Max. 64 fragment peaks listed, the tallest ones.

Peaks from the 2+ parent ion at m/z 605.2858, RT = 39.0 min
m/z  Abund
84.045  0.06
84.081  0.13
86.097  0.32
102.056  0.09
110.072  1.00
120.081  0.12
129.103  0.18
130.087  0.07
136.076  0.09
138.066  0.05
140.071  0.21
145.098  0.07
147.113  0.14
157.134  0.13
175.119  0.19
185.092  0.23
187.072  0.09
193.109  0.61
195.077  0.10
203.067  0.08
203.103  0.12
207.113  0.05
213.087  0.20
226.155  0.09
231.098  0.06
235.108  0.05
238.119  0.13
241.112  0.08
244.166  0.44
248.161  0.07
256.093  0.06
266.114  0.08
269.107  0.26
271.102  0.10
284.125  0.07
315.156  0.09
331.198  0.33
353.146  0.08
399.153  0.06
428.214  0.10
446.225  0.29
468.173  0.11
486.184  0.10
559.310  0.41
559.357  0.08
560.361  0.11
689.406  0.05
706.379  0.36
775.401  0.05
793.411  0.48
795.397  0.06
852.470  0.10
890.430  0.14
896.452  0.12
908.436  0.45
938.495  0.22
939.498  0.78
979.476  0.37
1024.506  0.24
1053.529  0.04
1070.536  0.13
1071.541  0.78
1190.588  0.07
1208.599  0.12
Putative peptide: ETADSFIDSPK
Certainty: 99%
Also possible: none found
Mods: none; Elemental formula: C52H80N12O21; Mass error: +0.8 ppm; Matched intensity: 43%; Bond coverage: 9 of 10; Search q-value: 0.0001; Order not fixed by the main ion series: E1-T2
Fragment annotation: 147.113 -> y1 | 244.166 -> y2 | 331.198 -> y3 | 446.225 -> y4 | 559.310 -> y5 | 706.379 -> y6 | 793.411 -> y7 | 908.436 -> y8 | 979.476 -> y9 | 231.098 -> b2 | 129.103 -> y1-H2O | 130.087 -> y1-NH3 | 226.155 -> y2-H2O | 428.214 -> y4-H2O | 775.401 -> y7-H2O | 890.430 -> y8-H2O | 213.087 -> b2-H2O | 284.125 -> b3-H2O | 399.153 -> b4-H2O | 486.184 -> b5-H2O | 102.056 -> a1 | 203.103 -> a2 | 84.045 -> imm E-H2O | 84.081 -> imm K-NH3 | 86.097 -> imm L/I | 120.081 -> imm F

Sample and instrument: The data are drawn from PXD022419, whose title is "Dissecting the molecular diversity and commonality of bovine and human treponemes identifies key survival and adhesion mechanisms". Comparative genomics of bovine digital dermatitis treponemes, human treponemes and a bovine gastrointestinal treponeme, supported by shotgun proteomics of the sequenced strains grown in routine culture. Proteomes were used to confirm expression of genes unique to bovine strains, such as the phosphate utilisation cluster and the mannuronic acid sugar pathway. The sample: organism: Treponema phagedenis; material: cell pellet. Digest: trypsin. Tandem mass spectra were obtained on Q Exactive.